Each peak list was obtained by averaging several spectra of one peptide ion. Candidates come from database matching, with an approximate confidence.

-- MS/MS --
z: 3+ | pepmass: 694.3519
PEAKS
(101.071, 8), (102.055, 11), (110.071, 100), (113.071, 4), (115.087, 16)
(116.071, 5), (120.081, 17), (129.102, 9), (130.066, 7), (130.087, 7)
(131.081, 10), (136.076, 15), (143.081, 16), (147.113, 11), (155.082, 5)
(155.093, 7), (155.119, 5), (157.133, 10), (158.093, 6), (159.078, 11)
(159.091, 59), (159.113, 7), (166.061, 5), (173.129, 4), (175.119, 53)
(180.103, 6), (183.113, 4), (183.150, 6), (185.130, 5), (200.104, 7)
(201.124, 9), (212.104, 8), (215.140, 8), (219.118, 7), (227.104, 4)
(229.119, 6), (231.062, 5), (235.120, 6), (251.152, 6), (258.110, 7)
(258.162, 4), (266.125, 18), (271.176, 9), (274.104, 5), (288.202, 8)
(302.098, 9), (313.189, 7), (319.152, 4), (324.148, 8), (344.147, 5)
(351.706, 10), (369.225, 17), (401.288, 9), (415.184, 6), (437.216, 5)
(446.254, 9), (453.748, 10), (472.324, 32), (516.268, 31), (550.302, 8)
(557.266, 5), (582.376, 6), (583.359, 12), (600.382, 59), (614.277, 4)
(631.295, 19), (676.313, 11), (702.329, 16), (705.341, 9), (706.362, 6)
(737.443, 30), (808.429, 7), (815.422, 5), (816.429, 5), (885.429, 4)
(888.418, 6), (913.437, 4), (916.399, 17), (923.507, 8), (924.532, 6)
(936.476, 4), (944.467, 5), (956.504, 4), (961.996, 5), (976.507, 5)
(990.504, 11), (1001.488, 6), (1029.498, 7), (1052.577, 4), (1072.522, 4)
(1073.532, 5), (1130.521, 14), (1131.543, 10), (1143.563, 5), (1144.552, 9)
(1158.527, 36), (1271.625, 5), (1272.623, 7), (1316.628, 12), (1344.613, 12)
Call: TGDEDRLELEWHQALLR
Probability correct: 99%
Alternatives: none found
Molecular formula: C90H141N27O30; Calculated mass: 2080.0338 Da; Explained intensity: 58%; Backbone bonds with an ion: 12 of 16; Order not fixed by the main ion series: E4-E8
What each peak is: 101.07 Imm-Q; 102.06 Imm-E; 110.07 Imm-H; 131.08 a2; 157.13 internal AL-CO; 158.09 y1-NH3; 159.08 b2; 159.09 Imm-W; 175.12 y1; 185.13 internal AL; 200.10 internal QA; 266.13 internal HQ; 271.18 y2-NH3; 274.10 b3; 288.20 y2; 302.10 internal GDE; 313.19 internal QAL; 324.15 internal WH; 369.23 y6++; 401.29 y3; 453.75 y7-NH3++; 472.32 y4; 583.36 y5-NH3; 600.38 y5; 737.44 y6; 888.42 b15-H2O++; 916.40 b8; 923.51 y7; 962.00 y15++; 990.50 y16++; 1001.49 a9; 1029.50 b9; 1052.58 y8; 1130.52 a10; 1131.54 a10 13C; 1158.53 b10; 1316.63 a11; 1344.61 b11

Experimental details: Sample: Escherichia coli. Tandem mass spectra were obtained by HCD.